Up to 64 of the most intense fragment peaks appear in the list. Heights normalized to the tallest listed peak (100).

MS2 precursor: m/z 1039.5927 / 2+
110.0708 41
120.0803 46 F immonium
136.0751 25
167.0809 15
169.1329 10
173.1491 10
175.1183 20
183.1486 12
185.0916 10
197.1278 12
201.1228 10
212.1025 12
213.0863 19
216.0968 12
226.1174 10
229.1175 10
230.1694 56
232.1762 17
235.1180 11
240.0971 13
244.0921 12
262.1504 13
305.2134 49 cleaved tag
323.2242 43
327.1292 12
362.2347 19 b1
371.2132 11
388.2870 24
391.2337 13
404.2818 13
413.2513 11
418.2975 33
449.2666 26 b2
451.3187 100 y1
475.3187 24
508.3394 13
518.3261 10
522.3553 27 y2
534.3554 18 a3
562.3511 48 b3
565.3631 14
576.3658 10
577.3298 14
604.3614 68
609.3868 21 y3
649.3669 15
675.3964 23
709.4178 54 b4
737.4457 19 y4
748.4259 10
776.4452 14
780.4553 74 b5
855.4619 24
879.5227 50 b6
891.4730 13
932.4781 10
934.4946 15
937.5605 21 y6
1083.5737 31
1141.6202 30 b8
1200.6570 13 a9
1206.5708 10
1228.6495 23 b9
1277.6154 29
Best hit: [+304.2071]-GSIFAVFDSIQSAK[+304.2071]
Posterior probability: 0.99
Not ruled out: nothing close
PTMs: a TMTpro tag on the N-terminus and a TMTpro tag on K14
Chemical formula: C83[13C]14H154N18[15N]4O27
Monoisotopic mass: 2077.1705 Da
Error: +0.2 ppm
Protein: Lupus La protein homolog (Ssb, P32067)
Protein positions: 152-165
Taxon: Mus musculus

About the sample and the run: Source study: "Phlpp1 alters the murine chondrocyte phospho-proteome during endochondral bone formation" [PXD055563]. Derived from Mus musculus. Sample conditions: material: chondrocytes; extract: total protein (unenriched); fraction: 11. Proteolysis: trypsin. Spectra from Orbitrap Fusion Lumos.